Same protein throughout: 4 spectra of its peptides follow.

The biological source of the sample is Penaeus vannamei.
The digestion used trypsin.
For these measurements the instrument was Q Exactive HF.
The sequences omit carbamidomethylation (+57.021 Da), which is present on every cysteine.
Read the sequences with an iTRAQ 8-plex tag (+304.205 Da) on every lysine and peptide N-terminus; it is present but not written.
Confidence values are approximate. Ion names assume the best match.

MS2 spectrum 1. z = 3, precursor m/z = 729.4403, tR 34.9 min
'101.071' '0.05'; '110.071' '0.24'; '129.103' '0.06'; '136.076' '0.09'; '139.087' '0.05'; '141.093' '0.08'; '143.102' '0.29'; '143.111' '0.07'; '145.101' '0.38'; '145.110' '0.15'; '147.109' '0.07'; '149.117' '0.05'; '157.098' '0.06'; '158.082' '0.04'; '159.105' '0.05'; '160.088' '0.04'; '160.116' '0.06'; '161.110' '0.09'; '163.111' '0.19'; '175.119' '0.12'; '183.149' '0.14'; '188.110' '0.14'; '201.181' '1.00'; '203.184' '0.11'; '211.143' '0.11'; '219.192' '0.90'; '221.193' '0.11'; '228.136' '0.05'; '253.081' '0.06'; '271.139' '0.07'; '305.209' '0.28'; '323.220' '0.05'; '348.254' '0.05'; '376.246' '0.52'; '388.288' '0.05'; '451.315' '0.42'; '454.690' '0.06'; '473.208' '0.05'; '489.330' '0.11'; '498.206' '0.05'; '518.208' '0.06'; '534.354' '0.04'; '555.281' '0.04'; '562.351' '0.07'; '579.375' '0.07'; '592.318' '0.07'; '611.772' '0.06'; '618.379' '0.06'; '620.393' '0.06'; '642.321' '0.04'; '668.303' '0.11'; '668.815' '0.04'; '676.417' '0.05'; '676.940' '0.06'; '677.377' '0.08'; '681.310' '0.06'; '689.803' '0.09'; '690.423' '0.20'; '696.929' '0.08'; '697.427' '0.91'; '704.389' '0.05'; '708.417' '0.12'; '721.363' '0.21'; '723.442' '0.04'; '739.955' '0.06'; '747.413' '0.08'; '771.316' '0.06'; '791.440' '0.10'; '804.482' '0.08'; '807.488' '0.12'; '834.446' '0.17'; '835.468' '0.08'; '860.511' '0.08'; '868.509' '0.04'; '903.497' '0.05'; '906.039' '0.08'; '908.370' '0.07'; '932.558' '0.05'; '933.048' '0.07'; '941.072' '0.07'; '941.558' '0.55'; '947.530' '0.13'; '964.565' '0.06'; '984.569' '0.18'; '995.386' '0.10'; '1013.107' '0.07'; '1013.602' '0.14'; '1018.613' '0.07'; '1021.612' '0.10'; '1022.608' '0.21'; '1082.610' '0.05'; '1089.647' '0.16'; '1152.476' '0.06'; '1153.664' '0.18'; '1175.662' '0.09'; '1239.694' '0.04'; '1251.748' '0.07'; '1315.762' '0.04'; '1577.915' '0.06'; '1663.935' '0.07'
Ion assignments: b1 376.246 | y1 451.315 | cleaved tag 305.209 | b4 721.363 | b7²⁺ 690.423 | b5 834.446 | b6 947.530 | y3 708.417 | y4 807.488 | b9²⁺ 804.482 | y10²⁺ 906.039 | y2 579.375 | b3 592.318 | y2-NH3 562.351 | b8²⁺ 739.955 | y5²⁺ 620.393 | y6²⁺ 676.940 | a1 348.254 | immonium Q 101.071 | prec-H2O³⁺ 723.442 | b10²⁺ 868.509
Match: ASEEILKVEQK
Assignment confidence: confident, 99%

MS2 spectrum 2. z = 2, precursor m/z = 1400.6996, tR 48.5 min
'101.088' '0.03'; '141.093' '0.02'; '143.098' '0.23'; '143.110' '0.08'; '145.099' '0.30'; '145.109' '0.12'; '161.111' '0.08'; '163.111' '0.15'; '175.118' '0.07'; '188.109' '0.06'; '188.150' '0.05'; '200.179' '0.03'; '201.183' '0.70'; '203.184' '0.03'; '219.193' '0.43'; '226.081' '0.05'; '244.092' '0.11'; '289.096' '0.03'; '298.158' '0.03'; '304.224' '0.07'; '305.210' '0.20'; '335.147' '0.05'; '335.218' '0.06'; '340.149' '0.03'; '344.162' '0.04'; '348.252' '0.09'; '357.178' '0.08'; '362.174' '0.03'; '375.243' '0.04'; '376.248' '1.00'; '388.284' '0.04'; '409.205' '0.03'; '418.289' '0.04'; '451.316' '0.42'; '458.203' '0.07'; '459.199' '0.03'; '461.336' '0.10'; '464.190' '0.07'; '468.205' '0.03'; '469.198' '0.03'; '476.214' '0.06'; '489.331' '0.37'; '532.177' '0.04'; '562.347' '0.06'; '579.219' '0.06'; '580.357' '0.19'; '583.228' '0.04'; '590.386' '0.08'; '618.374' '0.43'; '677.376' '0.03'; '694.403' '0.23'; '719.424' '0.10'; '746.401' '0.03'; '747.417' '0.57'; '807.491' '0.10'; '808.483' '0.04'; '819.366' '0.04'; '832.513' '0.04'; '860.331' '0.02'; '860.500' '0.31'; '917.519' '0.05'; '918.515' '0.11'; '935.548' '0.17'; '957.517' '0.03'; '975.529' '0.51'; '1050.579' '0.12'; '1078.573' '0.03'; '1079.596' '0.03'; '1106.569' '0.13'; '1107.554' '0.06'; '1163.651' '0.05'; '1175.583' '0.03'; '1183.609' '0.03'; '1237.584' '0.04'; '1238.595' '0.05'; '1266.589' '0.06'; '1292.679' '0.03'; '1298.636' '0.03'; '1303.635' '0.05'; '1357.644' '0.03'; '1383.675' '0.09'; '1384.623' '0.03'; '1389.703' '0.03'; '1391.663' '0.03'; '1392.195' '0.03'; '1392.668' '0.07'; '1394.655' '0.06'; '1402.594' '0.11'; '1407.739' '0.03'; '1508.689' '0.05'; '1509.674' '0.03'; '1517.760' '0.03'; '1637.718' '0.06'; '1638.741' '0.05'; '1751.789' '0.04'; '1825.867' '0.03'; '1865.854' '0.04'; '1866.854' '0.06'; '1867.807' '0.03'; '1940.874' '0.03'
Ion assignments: b1 376.248 | b4 747.417 | b6 975.529 | b3 618.374 | y1 451.316 | b2 489.331 | b5 860.500 | y3 694.403 | cleaved tag 305.210 | y2 580.357 | y5 935.548 | b7 1106.569 | y6 1050.579 | internal NE 244.092 | y5-NH3 918.515 | y4 807.491 | a2 461.336 | a4 719.424 | a1 348.252 | internal NEI 357.178 | a3 590.386 | b8 1266.589 | b9 1394.655 | y2-H2O 562.347 | b13 isotope 1866.854 | b11 1637.718 | y7 1163.651 | a8 1238.595 | b10 1508.689 | y5-H2O 917.519 | internal NE-H2O 226.081 | internal CQNE 532.177 | b13 1865.854 | y3-NH3 677.376 | y13 1940.874 | a7 1078.573 | y8 1292.679 | prec-NH3²⁺ 1392.195 | y9-NH3 1389.703 | y10-NH3 1517.760 | y12 1825.867 | internal CQ 289.096 | b6-H2O 957.517
Match: ALEEIDMCQNEIDQLNEK
Assignment confidence: confident, 99%

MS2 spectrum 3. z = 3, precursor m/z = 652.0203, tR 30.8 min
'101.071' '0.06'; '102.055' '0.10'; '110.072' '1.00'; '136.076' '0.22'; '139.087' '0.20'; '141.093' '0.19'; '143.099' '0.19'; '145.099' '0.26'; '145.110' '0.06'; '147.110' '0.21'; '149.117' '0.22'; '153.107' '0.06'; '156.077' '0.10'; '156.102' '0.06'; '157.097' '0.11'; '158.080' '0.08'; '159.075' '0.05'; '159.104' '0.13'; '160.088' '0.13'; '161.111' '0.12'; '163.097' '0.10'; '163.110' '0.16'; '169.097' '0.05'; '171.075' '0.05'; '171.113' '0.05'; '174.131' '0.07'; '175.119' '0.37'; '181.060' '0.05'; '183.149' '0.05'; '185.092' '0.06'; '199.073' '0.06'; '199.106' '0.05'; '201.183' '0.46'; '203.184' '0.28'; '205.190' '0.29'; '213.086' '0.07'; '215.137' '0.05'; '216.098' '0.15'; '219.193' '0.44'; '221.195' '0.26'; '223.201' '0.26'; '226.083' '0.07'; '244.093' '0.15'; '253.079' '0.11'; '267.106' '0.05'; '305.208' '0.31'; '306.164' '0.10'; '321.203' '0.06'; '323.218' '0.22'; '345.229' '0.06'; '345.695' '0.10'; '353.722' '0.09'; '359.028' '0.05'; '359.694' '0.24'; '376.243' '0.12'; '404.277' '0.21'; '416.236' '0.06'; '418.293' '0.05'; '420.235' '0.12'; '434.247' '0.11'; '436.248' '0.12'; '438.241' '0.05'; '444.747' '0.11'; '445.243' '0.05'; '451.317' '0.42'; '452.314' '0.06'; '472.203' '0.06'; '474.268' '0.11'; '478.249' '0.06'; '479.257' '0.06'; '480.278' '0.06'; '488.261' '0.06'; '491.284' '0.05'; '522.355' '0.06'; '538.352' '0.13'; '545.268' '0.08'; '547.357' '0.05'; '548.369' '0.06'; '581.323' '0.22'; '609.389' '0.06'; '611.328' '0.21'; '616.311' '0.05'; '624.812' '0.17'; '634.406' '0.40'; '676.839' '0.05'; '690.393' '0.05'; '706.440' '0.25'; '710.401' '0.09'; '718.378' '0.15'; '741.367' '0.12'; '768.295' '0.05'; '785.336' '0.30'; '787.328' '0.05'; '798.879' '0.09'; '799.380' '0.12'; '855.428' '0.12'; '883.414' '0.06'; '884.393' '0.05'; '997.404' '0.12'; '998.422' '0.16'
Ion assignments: immonium H 110.072 | y1 451.317 | y4 706.440 | b3²⁺ 359.694 | b2 581.323 | b9²⁺ 624.812 | b3 718.378 | y2 538.352 | b1 434.247 | b5²⁺ 444.747 | immonium E 102.055 | y4²⁺ 353.722 | b6²⁺ 488.261 | b6-H2O²⁺ 479.257 | y3 609.389 | b4²⁺ 416.236 | a3 690.393
Match: EFHLGSTGDPASK
Assignment confidence: confident, 99%

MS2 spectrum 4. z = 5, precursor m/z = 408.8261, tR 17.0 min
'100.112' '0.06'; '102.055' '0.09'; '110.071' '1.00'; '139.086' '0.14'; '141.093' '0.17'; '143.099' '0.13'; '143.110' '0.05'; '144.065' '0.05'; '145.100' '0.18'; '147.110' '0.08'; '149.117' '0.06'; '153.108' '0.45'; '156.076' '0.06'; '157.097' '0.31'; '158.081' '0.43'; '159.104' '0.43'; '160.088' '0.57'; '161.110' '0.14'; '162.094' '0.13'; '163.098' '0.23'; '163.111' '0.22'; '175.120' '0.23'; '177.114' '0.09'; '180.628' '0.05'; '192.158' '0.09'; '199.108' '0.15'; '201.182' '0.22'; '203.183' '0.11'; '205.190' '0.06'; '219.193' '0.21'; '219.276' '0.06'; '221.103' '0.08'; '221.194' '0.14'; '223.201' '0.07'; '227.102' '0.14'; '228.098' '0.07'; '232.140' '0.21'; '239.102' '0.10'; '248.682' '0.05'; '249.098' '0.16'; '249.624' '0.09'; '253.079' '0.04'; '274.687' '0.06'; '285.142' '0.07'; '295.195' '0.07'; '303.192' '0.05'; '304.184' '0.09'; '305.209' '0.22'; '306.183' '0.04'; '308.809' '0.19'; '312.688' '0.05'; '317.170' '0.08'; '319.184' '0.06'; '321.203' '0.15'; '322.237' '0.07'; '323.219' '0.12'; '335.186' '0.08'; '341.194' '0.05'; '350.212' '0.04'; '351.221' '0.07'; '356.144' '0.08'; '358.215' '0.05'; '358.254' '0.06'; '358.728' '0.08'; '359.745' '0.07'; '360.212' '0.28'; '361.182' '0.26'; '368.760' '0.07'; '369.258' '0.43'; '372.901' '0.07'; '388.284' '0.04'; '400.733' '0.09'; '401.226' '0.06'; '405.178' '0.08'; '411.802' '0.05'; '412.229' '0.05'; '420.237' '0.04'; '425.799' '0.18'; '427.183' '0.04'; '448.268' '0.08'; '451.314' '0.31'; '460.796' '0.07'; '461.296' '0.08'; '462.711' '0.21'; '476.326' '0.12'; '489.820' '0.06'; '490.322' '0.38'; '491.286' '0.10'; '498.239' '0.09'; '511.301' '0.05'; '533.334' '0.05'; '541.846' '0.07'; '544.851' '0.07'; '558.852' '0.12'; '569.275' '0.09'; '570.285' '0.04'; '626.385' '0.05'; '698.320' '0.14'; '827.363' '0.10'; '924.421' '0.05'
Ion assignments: immonium H 110.071 | b1²⁺ 369.258 | b3²⁺ 490.322 | y3 361.182 | y1 175.120 | y2 232.140 | y8²⁺ 462.711 | y8³⁺ 308.809 | b2²⁺ 425.799 | y6 698.320 | b4²⁺ 558.852 | y7 827.363 | b7³⁺ 491.286 | y4²⁺ 249.624 | y5 569.275 | immonium E 102.055 | y4 498.239 | y7-H2O²⁺ 405.178 | internal PEE 356.144 | b6³⁺ 448.268 | y5²⁺ 285.142 | b4³⁺ 372.901 | y8 924.421 | internal PEEA 427.183
Match: KLEHPEEAHEGR
Assignment confidence: confident, 99%

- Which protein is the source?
  Protein SET (C7M84_014680, A0A423SSR6).

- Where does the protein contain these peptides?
  KLEHPEEAHEGR (13-24), ALEEIDMCQNEIDQLNEK (33-50), ASEEILKVEQK (51-61), EFHLGSTGDPASK (144-156).

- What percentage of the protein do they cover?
  Together they cover 54 out of 285 residues (19%).